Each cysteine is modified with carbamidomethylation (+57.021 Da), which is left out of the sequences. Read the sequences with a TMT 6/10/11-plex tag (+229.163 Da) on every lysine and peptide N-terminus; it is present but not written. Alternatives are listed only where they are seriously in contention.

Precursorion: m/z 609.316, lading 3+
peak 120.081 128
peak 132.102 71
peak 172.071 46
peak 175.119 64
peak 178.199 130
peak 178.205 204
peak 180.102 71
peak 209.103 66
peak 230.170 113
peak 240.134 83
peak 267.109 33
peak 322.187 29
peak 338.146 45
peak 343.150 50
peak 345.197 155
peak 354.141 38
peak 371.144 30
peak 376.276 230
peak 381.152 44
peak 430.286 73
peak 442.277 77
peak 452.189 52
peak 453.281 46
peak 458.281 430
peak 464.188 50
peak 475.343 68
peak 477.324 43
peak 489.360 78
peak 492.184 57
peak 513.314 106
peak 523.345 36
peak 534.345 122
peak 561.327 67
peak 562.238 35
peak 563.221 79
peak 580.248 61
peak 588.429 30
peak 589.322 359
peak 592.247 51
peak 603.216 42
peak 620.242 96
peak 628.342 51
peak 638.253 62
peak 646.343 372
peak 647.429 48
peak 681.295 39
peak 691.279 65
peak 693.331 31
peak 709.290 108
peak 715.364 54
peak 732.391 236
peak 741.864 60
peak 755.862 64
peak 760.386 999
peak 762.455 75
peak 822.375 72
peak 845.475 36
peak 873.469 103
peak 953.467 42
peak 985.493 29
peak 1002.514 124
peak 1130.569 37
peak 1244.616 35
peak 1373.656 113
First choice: DLMGNIEQNEHAII [secure]
PTMs: only the fixed ones | Formula: C75[13C]4H129N20[15N]O26S | Intensity explained: 58% | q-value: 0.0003 | Protein's organism: Mus musculus | Observed mass: 1824.926 Da
Fragment annotation: [(132.10, "y1 +I"), (453.28, "y4 +HAI"), (953.47, "y8"), (345.20, "b1 +D"), (458.28, "b2 +L"), (589.32, "b3 +M"), (646.34, "b4 +G"), (760.39, "b5 +N"), (873.47, "b6 +I"), (1002.51, "b7 +E"), (1130.57, "b8 +Q"), (1244.62, "b9 +N"), (1373.66, "b10 +E"), (755.86, "b11^2+ +H"), (985.49, "b7-NH3"), (430.29, "a2"), (561.33, "a3"), (732.39, "a5"), (845.48, "a6"), (172.07, "GN internal"), (209.10, "HA internal"), (267.11, "EH internal"), (322.19, "HAI internal"), (338.15, "EHA internal"), (381.15, "NEH internal"), (452.19, "NEHA internal"), (230.17, "intact tag")]

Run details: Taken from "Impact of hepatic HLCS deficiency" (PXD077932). The biological source of the sample is Mus musculus. Conditions of this sample: run type: fraction series; material: liver; genotype: Hlcs floxed; time: 24 h fasted; tmt mix: eGFP-injected control and iCre-injected Hlcs liver knockout; fraction: 17. Protein digestion was performed with trypsin. The spectra come from Orbitrap Fusion Lumos, and fragmentation was by HCD.